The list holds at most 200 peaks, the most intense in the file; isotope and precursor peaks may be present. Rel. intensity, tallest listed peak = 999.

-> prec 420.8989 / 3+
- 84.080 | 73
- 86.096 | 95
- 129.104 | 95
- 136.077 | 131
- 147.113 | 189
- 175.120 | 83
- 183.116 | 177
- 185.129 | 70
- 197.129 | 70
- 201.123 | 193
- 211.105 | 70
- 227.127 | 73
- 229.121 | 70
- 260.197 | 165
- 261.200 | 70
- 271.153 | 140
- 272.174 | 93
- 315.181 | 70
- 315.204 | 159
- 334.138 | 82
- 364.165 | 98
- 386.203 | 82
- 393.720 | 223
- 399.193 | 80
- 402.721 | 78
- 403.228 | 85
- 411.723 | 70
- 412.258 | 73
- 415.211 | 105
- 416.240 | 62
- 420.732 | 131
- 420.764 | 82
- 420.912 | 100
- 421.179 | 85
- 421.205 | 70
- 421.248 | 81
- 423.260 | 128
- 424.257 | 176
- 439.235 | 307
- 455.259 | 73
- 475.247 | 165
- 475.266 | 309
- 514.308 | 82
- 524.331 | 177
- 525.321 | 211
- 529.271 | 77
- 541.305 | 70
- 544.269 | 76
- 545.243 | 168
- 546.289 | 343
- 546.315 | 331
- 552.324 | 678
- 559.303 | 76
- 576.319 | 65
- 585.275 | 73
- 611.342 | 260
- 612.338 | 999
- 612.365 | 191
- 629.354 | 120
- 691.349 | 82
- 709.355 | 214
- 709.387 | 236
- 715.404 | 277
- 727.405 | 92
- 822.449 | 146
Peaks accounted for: imm(L/I) 86.096, b2²⁺ 136.077, y1 175.120, b2 271.153, b7²⁺ 393.720, y7-H2O²⁺ 402.721, y7²⁺ 411.723, b4 439.235, y4 475.266, a5 524.331, y5-NH3 529.271, y10-NH3²⁺ 544.269, y5 546.289, b5 552.324, y6-H2O 691.349, y6 709.355, y7 822.449
Call: RNPALYASNVR, 99%
Chemical formula: C54H89N19O16 | Explained intensity: 33% | Bond coverage: 6 of 10 | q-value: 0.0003 | Source protein: Lysophosphatidylcholine acyltransferase 1 (LPCAT1, Q8NF37) | Location: 285-295 | Species: Homo sapiens | Stretches of unproven order: R1-N2, P3-A4, S8-V10

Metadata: The sample is from Homo sapiens. Proteins were cut into peptides with trypsin. The mass spectrometer used for acquisition was TripleTOF 5600.